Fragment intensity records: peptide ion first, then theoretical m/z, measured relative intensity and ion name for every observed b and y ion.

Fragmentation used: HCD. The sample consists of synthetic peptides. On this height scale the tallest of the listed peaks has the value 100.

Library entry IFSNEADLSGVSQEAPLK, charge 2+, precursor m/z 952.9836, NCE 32
147.113 (rel. int. 18) "y1"
260.197 (rel. int. 10) "y2"
261.160 (rel. int. 37) "b2"
348.192 (rel. int. 7) "b3"
357.250 (rel. int. 100) "y3"
428.287 (rel. int. 51) "y4"
462.235 (rel. int. 2) "b4"
557.329 (rel. int. 19) "y5"
591.277 (rel. int. 10) "b5"
662.314 (rel. int. 3) "b6"
685.388 (rel. int. 9) "y6"
772.420 (rel. int. 61) "y7"
777.341 (rel. int. 11) "b7"
871.488 (rel. int. 13) "y8"
890.425 (rel. int. 2) "b8"
928.510 (rel. int. 69) "y9"
1015.542 (rel. int. 99) "y10"
1128.626 (rel. int. 43) "y11"
1243.653 (rel. int. 55) "y12"
1314.690 (rel. int. 50) "y13"
1443.733 (rel. int. 13) "y14"
1557.776 (rel. int. 9) "y15"
1644.807 (rel. int. 20) "y16"
1791.876 (rel. int. 2) "y17"

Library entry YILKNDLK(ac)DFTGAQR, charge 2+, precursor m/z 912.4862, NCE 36
175.119 (rel. int. 36) "y1"
277.155 (rel. int. 68) "b2"
303.178 (rel. int. 9) "y2"
431.236 (rel. int. 27) "y4"
532.284 (rel. int. 14) "y5"
679.352 (rel. int. 85) "y6"
717.870 (rel. int. 26) "y12^2+"
794.379 (rel. int. 66) "y7"
964.485 (rel. int. 53) "y8"
1077.569 (rel. int. 59) "y9"
1192.596 (rel. int. 38) "y10"
1306.639 (rel. int. 100) "y11"
1434.734 (rel. int. 32) "y12"
1547.818 (rel. int. 13) "y13"

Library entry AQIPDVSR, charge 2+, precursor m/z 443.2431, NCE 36
175.119 (rel. int. 16) "y1"
200.103 (rel. int. 85) "b2"
262.151 (rel. int. 3) "y2"
287.153 (rel. int. 9) "y5^2+"
313.187 (rel. int. 2) "b3"
361.219 (rel. int. 50) "y3"
476.246 (rel. int. 11) "y4"
573.299 (rel. int. 100) "y5"
686.383 (rel. int. 22) "y6"

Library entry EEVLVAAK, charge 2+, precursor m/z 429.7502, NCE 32
147.113 (rel. int. 35) "y1"
218.150 (rel. int. 47) "y2"
251.173 (rel. int. 2) "y5^2+"
259.092 (rel. int. 19) "b2"
289.187 (rel. int. 100) "y3"
300.708 (rel. int. 2) "y6^2+"
358.161 (rel. int. 4) "b3"
388.255 (rel. int. 89) "y4"
501.340 (rel. int. 83) "y5"
600.408 (rel. int. 46) "y6"
729.451 (rel. int. 7) "y7"

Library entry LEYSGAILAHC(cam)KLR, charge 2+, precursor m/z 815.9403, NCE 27
175.119 (rel. int. 25) "y1"
243.134 (rel. int. 25) "b2"
613.345 (rel. int. 12) "y11^2+"
621.288 (rel. int. 12) "b6"
694.877 (rel. int. 100) "y12^2+"
713.388 (rel. int. 38) "y5"
734.372 (rel. int. 12) "b7"
759.398 (rel. int. 25) "y13^2+"
784.425 (rel. int. 62) "y6"
897.509 (rel. int. 62) "y7"
1010.593 (rel. int. 25) "y8"
1138.651 (rel. int. 25) "y10"
1225.683 (rel. int. 25) "y11"

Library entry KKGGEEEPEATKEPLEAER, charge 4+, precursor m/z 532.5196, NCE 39
129.102 (rel. int. 51) "b2^2+"
175.119 (rel. int. 24) "y1"
257.197 (rel. int. 5) "b2"
304.162 (rel. int. 5) "y2"
315.166 (rel. int. 3) "b6^2+"
357.693 (rel. int. 16) "y6^2+"
358.193 (rel. int. 7) "y9^3+"
371.240 (rel. int. 2) "b4"
375.199 (rel. int. 26) "y3"
379.688 (rel. int. 4) "b7^2+"
428.214 (rel. int. 3) "b8^2+"
457.237 (rel. int. 18) "y12^3+"
486.261 (rel. int. 6) "y8^2+"
500.283 (rel. int. 6) "b5"
504.241 (rel. int. 36) "y4"
536.785 (rel. int. 4) "y9^2+"
572.304 (rel. int. 10) "y10^2+"
617.325 (rel. int. 15) "y5"
629.325 (rel. int. 16) "b6"
636.825 (rel. int. 12) "y11^2+"
685.352 (rel. int. 21) "y12^2+"
707.346 (rel. int. 2) "b13^2+"
714.378 (rel. int. 100) "y6"
758.368 (rel. int. 20) "b7"
843.421 (rel. int. 26) "y7"
971.516 (rel. int. 11) "y8"
1072.563 (rel. int. 6) "y9"
1143.600 (rel. int. 4) "y10"
1272.643 (rel. int. 1) "y11"

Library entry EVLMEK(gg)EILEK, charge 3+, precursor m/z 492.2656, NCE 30
147.113 (rel. int. 70) "y1"
195.123 (rel. int. 1) "y3^2+"
229.118 (rel. int. 28) "b2"
251.665 (rel. int. 5) "y4^2+"
276.155 (rel. int. 55) "y2"
342.202 (rel. int. 6) "b3"
389.239 (rel. int. 97) "y3"
437.256 (rel. int. 37) "y6^2+"
501.777 (rel. int. 28) "y7^2+"
502.324 (rel. int. 61) "y4"
567.297 (rel. int. 100) "y8^2+"
623.839 (rel. int. 41) "y9^2+"
631.366 (rel. int. 69) "y5"
673.373 (rel. int. 2) "y10^2+"
873.504 (rel. int. 27) "y6"
973.466 (rel. int. 1) "b7"
1002.547 (rel. int. 34) "y7"
1133.587 (rel. int. 9) "y8"

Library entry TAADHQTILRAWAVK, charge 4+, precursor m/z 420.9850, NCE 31
147.113 (rel. int. 100) "y1"
173.092 (rel. int. 48) "b2"
244.129 (rel. int. 2) "b3"
246.181 (rel. int. 21) "y2"
248.611 (rel. int. 2) "b5^2+"
317.218 (rel. int. 9) "y3"
359.156 (rel. int. 1) "b4"
365.722 (rel. int. 2) "y6^2+"
422.264 (rel. int. 11) "y7^2+"
441.595 (rel. int. 80) "y11^3+"
478.806 (rel. int. 9) "y8^2+"
479.937 (rel. int. 44) "y12^3+"
496.215 (rel. int. 2) "b5"
503.298 (rel. int. 5) "y4"
503.616 (rel. int. 97) "y13^3+"
527.295 (rel. int. 86) "y14^3+"
529.329 (rel. int. 35) "y9^2+"
554.299 (rel. int. 2) "b10^2+"
589.817 (rel. int. 7) "b11^2+"
593.359 (rel. int. 52) "y10^2+"
661.888 (rel. int. 28) "y11^2+"
682.857 (rel. int. 6) "b12^2+"
718.376 (rel. int. 9) "b13^2+"
719.402 (rel. int. 18) "y12^2+"
730.436 (rel. int. 2) "y6"
754.920 (rel. int. 4) "y13^2+"
843.520 (rel. int. 5) "y7"
956.604 (rel. int. 3) "y8"
1057.652 (rel. int. 8) "y9"
1185.710 (rel. int. 4) "y10"

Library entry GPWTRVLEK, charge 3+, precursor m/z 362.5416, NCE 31
147.113 (rel. int. 61) "y1"
155.081 (rel. int. 36) "b2"
276.155 (rel. int. 13) "y2"
299.658 (rel. int. 3) "b5^2+"
322.708 (rel. int. 3) "y5^2+"
341.161 (rel. int. 2) "b3"
373.232 (rel. int. 46) "y6^2+"
389.239 (rel. int. 7) "y3"
466.272 (rel. int. 100) "y7^2+"
488.308 (rel. int. 6) "y4"
514.798 (rel. int. 4) "y8^2+"
598.310 (rel. int. 3) "b5"
644.409 (rel. int. 11) "y5"
697.378 (rel. int. 2) "b6"
745.457 (rel. int. 39) "y6"
810.462 (rel. int. 1) "b7"
931.536 (rel. int. 5) "y7"

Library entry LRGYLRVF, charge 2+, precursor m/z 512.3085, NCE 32
166.086 (rel. int. 44) "y1"
265.155 (rel. int. 14) "y2"
270.192 (rel. int. 12) "b2"
380.235 (rel. int. 67) "b6^2+"
421.256 (rel. int. 23) "y3"
455.767 (rel. int. 15) "y7^2+"
490.277 (rel. int. 18) "b4"
534.340 (rel. int. 12) "y4"
603.361 (rel. int. 17) "b5"
754.425 (rel. int. 100) "y6"